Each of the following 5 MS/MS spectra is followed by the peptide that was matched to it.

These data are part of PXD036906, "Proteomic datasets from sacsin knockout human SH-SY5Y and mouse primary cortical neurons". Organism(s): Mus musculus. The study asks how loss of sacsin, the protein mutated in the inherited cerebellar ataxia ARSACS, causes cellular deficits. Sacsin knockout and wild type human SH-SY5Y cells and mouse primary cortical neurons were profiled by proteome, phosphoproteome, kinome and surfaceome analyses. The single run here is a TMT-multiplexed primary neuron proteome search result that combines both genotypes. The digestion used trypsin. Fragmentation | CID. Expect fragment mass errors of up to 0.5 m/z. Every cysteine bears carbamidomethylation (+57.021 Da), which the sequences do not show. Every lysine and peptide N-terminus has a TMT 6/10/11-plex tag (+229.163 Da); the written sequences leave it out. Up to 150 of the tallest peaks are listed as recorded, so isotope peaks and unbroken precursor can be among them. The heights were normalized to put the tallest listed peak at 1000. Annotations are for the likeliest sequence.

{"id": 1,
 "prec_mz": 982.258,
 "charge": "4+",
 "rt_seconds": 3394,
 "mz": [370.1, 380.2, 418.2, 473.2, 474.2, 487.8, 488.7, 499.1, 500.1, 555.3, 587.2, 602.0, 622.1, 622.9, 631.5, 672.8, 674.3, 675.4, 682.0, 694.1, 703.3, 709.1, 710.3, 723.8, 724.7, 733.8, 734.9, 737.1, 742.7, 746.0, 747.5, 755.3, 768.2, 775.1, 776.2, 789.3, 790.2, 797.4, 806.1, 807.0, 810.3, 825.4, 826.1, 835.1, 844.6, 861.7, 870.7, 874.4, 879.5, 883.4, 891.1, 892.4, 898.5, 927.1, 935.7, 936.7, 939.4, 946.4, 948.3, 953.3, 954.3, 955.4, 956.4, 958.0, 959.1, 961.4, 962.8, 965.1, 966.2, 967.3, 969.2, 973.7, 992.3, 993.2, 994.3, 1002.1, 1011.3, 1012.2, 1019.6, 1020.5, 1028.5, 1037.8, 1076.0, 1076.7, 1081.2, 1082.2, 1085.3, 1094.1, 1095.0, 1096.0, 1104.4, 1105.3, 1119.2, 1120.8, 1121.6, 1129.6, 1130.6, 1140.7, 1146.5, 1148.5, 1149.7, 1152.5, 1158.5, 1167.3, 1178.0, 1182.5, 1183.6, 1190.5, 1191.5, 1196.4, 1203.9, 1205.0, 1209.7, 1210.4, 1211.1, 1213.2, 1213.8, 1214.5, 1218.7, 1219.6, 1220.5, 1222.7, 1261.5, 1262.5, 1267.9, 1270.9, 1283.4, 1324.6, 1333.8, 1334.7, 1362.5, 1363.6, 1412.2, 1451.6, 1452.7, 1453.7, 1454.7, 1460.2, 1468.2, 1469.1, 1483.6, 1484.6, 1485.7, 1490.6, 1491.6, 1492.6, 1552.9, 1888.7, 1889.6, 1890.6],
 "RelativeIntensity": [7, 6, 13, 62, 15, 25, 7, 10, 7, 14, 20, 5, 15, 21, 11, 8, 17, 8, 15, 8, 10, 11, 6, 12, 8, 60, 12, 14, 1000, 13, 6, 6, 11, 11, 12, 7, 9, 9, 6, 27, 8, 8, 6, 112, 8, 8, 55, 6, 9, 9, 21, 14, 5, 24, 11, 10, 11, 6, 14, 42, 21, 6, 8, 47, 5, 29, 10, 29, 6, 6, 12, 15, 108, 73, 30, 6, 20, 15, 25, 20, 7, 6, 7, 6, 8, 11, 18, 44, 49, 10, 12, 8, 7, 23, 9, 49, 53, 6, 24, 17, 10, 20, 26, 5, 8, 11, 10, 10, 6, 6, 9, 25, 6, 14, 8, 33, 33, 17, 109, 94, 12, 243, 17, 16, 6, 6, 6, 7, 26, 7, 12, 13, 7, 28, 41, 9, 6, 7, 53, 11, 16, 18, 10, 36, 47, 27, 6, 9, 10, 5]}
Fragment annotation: y2 = 473.2 | y2 13C = 474.2 | y12²⁺ = 742.7 | y14²⁺ = 835.1 | y16²⁺ = 927.1 | b8 = 992.3 | b8 13C = 993.2 | y18²⁺ = 1019.6 | b20²⁺ = 1094.1 | b21²⁺ = 1129.6 | b23-H2O²⁺ = 1213.2 | y22²⁺ = 1218.7 | b13 = 1490.6
First choice: STPSTSTTPTATQPTSLGQLAGQPPGQSNQTSNPK [confident, 99%]
Bond coverage: 8 of 34
Organism: Mus musculus
Neutral mass: 3925.003 Da

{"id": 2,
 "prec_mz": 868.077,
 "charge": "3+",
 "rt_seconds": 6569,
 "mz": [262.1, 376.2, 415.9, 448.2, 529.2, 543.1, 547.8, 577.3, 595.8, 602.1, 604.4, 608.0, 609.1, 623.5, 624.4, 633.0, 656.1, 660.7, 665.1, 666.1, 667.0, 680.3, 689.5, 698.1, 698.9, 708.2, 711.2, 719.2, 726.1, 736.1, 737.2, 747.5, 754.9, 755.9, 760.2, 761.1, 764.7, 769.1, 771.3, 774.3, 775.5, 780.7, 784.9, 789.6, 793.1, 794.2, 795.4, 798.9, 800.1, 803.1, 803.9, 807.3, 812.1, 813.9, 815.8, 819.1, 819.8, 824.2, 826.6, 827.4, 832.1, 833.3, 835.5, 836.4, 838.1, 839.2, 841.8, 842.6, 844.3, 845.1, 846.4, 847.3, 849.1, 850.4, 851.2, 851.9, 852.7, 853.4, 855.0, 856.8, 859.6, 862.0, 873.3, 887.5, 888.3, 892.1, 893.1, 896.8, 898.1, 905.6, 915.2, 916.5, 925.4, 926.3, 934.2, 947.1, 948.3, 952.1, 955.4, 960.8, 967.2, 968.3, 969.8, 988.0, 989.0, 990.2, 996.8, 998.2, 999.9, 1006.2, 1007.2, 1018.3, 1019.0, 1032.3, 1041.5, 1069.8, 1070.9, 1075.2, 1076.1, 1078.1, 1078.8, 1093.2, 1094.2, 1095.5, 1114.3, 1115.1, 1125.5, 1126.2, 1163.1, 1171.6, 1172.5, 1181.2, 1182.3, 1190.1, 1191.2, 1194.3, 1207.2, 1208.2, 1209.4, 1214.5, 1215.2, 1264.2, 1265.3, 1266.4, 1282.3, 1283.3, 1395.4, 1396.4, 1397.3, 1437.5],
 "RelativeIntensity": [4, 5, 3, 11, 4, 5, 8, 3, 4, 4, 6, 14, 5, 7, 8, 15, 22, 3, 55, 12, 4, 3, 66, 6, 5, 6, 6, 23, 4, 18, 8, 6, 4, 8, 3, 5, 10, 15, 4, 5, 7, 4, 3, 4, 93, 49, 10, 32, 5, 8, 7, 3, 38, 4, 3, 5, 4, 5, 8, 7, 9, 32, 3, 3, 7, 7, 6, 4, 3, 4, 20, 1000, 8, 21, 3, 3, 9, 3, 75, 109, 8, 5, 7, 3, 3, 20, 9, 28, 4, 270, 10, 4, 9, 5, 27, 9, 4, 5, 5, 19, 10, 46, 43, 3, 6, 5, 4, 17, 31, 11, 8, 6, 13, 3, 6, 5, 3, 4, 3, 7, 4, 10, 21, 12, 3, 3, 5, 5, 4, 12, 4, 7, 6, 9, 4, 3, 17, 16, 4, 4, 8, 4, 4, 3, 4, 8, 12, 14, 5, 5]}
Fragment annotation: y5 = 665.1 | y5 13C = 666.1 | y6-NH3 = 719.2 | y7 = 793.1 | y7 13C = 794.2 | b12²⁺ = 798.9 | b13-H2O²⁺ = 847.3 | b14²⁺ = 905.6 | b16²⁺ = 969.8
First choice: LWSSEDFSTINSNVGAGCWSR [probable, 90%]
Bond coverage: 3 of 20
Organism: Mus musculus
Neutral mass: 2601.209 Da

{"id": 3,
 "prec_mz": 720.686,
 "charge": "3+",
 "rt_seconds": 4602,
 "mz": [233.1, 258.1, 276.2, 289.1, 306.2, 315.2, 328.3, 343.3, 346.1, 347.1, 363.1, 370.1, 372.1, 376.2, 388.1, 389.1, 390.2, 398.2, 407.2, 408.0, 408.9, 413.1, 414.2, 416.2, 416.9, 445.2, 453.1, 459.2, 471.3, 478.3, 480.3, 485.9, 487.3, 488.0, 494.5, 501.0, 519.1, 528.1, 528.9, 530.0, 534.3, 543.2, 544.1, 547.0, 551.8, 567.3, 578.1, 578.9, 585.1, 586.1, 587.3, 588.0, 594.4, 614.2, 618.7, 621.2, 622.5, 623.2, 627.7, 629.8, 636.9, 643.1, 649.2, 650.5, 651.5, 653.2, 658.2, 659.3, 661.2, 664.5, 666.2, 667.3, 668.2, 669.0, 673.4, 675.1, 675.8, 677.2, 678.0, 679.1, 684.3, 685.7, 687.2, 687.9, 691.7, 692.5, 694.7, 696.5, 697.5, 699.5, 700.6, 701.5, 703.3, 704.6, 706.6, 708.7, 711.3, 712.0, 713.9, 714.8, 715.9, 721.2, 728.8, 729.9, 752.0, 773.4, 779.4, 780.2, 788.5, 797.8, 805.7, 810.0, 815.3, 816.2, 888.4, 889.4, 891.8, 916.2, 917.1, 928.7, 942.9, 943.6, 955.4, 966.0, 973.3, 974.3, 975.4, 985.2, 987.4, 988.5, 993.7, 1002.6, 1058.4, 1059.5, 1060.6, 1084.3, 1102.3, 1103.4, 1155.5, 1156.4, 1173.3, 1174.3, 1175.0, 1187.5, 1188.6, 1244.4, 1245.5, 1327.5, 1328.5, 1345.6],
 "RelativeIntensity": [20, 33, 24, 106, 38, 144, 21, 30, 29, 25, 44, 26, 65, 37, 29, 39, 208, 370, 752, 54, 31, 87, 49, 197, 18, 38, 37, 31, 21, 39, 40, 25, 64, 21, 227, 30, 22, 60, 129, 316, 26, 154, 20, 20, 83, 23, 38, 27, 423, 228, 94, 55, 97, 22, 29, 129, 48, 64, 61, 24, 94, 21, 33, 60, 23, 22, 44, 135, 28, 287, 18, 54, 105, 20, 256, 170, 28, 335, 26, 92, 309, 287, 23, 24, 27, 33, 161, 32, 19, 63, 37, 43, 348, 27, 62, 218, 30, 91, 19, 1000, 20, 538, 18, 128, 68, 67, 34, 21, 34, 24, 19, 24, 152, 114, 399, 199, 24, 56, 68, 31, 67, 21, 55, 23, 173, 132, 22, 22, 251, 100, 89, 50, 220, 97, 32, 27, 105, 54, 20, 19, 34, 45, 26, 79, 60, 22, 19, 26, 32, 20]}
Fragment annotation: y3 = 413.1 | a2 = 416.2 | y4 = 528.1 | b3 = 543.2 | b3 13C = 544.1 | y10²⁺ = 551.8 | y5 = 585.1 | b9²⁺ = 594.4 | y12²⁺ = 636.9 | b4 = 658.2 | b11-H2O²⁺ = 664.5 | b11²⁺ = 673.4 | y6 = 684.3 | y13²⁺ = 694.7 | parent-H2O³⁺ = 714.8 | b12-H2O²⁺ = 729.9 | y7 = 815.3 | b6 = 888.4 | b6 13C = 889.4 | y8 = 916.2 | b16²⁺ = 942.9 | y9 = 973.3 | y9 13C = 974.3 | b7 = 987.4 | b7 13C = 988.5 | b17²⁺ = 993.7 | b8 = 1058.4 | b8 13C = 1059.5 | y10 = 1102.3 | y10 13C = 1103.4 | y11 = 1173.3 | b9 = 1187.5 | b9 13C = 1188.6
First choice: LTVDDDVAEGTMVGDHTR [confident, 99%]
Bond coverage: 15 of 17
Neutral mass: 2159.036 Da

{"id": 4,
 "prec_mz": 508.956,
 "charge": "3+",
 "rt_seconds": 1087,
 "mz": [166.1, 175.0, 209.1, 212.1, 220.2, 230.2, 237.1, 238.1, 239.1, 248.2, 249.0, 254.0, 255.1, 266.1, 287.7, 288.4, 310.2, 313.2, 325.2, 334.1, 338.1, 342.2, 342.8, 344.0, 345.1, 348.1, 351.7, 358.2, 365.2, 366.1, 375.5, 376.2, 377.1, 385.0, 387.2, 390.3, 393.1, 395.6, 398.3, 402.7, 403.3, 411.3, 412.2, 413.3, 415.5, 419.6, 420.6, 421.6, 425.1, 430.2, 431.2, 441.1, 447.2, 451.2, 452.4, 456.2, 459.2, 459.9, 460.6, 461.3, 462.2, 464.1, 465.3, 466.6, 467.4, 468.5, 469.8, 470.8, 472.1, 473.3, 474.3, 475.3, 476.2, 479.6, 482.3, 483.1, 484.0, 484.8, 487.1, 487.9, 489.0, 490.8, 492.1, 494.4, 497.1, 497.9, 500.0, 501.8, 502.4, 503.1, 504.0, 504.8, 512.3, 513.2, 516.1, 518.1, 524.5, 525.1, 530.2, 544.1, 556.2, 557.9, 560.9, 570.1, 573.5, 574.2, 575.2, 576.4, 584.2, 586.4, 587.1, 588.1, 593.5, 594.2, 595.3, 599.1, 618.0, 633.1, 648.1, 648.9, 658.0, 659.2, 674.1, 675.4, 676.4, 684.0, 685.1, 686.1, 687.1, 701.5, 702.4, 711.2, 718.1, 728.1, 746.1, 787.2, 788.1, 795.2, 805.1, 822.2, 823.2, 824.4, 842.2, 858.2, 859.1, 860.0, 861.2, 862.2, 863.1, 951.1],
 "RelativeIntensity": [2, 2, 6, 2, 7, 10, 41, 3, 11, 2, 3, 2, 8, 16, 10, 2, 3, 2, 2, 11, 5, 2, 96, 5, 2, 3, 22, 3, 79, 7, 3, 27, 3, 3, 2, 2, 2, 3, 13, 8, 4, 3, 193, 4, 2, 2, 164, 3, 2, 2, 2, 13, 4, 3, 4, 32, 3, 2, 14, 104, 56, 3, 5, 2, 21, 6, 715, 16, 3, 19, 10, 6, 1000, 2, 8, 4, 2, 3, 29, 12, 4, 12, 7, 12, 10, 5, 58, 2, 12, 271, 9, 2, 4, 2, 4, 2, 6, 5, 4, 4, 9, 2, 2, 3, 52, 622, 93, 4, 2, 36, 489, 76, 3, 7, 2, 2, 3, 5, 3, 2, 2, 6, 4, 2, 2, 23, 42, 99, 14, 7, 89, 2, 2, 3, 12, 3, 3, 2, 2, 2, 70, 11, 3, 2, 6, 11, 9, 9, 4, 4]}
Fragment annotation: y1 = 376.2 | y1 13C = 377.1 | b7²⁺ = 412.2 | y5²⁺ = 420.6 | y6-NH3²⁺ or y6-H2O²⁺ = 461.3 | y6²⁺ = 469.8 | b8²⁺ = 476.2 | parent-H2O³⁺ = 503.1 | y3 = 574.2 | b5 = 587.1 | b5 13C = 588.1 | b6 = 686.1 | b6 13C = 687.1 | y4 = 702.4 | b7 = 823.2
First choice: GGAGDVHQPTK [confident, 99%]
Bond coverage: 5 of 10
Neutral mass: 1523.846 Da

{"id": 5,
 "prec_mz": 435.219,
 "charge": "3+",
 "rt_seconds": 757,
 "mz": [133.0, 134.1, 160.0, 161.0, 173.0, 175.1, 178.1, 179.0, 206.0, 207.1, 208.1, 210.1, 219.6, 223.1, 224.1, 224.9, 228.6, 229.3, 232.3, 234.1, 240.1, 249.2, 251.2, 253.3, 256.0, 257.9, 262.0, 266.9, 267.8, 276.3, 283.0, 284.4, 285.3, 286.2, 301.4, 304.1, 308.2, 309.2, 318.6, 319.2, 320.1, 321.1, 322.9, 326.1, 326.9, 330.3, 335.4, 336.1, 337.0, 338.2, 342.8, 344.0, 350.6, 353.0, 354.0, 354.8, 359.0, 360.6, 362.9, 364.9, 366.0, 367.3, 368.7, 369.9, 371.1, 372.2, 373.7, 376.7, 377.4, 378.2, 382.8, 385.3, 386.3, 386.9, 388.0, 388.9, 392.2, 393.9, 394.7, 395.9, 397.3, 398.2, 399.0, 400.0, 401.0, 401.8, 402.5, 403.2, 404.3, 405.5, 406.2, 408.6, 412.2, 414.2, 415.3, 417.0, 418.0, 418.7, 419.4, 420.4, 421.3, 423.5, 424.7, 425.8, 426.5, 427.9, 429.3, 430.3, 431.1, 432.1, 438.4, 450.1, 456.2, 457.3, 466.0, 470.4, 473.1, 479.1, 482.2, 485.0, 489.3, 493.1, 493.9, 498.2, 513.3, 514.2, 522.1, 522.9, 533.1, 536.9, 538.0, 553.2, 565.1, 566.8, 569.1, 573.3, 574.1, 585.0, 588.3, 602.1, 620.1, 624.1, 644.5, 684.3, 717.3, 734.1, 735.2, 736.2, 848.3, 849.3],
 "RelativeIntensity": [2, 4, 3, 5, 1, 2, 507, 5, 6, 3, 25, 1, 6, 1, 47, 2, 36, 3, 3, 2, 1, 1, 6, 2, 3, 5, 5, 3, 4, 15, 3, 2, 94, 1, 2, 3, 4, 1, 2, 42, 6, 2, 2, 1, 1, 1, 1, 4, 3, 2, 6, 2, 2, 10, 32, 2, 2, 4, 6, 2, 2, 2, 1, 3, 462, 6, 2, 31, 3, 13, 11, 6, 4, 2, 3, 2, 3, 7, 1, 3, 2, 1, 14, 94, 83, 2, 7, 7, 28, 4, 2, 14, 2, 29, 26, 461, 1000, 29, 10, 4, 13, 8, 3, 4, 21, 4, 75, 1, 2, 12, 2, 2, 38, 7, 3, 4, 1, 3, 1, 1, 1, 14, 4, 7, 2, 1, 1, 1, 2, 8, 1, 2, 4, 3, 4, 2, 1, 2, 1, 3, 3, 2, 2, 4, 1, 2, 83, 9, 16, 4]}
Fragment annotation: y5²⁺ = 285.3 | y3 = 319.2 | a2 = 404.3 | b2-H2O = 414.2 | parent-H2O³⁺ = 429.3 | y4 = 456.2 | y4 13C = 457.3 | b5 = 735.2 | b5 13C = 736.2
First choice: SDTSDIHSGR [probable, 90%]
Bond coverage: 3 of 9
Organism: Mus musculus
Neutral mass: 1302.635 Da